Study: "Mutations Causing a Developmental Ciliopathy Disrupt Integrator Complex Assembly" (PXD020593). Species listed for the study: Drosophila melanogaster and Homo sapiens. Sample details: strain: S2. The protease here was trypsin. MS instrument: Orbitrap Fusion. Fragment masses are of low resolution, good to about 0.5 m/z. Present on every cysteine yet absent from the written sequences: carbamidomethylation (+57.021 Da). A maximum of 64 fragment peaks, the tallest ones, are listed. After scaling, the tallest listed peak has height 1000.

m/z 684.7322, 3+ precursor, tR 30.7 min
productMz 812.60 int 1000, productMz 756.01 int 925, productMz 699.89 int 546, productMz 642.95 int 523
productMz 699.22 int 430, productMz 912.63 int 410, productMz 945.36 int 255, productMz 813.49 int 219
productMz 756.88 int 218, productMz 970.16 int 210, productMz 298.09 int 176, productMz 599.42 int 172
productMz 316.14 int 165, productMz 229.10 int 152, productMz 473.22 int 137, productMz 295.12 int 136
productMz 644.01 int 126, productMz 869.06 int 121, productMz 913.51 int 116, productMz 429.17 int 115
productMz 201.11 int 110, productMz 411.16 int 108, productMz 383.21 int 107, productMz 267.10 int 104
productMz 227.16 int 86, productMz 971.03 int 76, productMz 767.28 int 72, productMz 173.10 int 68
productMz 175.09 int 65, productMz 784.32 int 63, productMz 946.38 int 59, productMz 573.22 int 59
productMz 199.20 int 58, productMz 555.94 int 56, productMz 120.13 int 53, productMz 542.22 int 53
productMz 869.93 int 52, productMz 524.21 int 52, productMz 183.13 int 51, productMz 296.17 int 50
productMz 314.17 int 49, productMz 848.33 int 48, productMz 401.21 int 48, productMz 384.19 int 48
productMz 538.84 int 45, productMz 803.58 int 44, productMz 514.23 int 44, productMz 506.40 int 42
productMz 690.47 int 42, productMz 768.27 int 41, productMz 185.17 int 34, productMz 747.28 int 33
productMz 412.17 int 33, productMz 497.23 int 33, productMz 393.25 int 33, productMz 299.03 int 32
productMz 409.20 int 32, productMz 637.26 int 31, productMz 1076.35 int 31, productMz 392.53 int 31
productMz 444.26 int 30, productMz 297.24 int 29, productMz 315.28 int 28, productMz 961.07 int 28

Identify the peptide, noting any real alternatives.
LDSILLLSSVNLPGGELRR
Estimated probability: 0.99

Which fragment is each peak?
- 175.09: y1+
- 444.26: y3+
- 573.22: y4+
- 784.32: y7+
- 506.40: y9++
- 555.94: y10++
- 599.42: y11++
- 642.95: y12++
- 699.89: y13++
- 756.01: y14++
- 812.60: y15++
- 869.06: y16++
- 912.63: y17++
- 970.16: y18++
- 229.10: b2+
- 316.14: b3+
- 429.17: b4+
- 314.17: y2-NH3+
- 298.09: b3-H2O+
- 411.16: b4-H2O+
- 524.21: b5-H2O+
- 201.11: a2+
- 412.17: b4-H2O+ iso1

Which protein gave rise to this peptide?
Exosome complex component RRP4 (Rrp4-RA, M9THE4, Drosophila melanogaster), residues 128 to 146; the same sequence is also encoded elsewhere (other genes: 1).

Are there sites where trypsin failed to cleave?
1, after R18.

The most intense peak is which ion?
The peak at m/z 812.60 is assigned to y15++, which represents the last 15 residues (LLLSSVNLPGGELRR), charge 2+.